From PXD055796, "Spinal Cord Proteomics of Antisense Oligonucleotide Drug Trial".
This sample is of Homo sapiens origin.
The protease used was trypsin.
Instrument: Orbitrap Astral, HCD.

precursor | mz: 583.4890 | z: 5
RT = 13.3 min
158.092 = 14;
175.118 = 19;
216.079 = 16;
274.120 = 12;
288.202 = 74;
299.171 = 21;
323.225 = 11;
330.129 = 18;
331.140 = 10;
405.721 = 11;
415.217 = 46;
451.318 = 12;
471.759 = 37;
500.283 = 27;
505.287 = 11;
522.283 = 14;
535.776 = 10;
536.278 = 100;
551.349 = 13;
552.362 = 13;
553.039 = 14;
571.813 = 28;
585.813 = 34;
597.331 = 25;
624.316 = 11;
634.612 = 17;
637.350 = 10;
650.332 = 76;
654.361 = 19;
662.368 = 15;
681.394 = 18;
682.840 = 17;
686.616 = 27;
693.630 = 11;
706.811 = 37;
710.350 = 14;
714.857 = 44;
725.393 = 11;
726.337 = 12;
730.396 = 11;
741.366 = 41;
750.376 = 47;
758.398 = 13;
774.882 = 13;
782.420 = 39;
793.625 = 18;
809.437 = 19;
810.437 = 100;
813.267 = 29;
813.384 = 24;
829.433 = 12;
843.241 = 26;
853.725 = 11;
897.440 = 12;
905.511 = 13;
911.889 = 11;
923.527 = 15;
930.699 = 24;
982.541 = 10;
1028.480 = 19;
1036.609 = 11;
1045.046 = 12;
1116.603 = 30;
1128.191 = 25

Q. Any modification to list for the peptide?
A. Yes, the peptide has a TMTpro tag on the N-terminus, carbamidomethylation on C1 and carbamidomethylation on C14.

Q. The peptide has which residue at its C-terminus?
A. Arginine (R).

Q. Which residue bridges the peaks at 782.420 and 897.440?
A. That is a gap of 115.020, so it matches aspartate (D) (residue mass 115.027).

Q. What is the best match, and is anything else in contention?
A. (tmtpro)-C(cam)VGHALEVEEALLC(cam)MDGAGPPDLR, probability 0.99

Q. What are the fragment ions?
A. 158.09 [y1-NH3]; 175.12 [y1]; 274.12 [LC(cam) internal]; 288.20 [y2]; 299.17 [y5++]; 330.13 [EEA internal]; 415.22 [b5++]; 471.76 [b6++]; 500.28 [y4]; 536.28 [b7++]; 585.81 [b8++]; 597.33 [y5]; 650.33 [b9++]; 654.36 [y6]; 714.86 [b10++]; 725.39 [y7]; 730.40 [a4]; 741.37 [b11-H2O++]; 750.38 [b11++]; 758.40 [b4]; 782.42 [y8]; 829.43 [b5]; 897.44 [y9]; 1028.48 [y10]

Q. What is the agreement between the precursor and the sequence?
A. Theory gives m/z 583.4904; the error is then -2.4 ppm.

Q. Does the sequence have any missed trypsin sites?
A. There are none.

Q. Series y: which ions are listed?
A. y1, y2, y4, y5, y6, y7, y8, y9 and y10.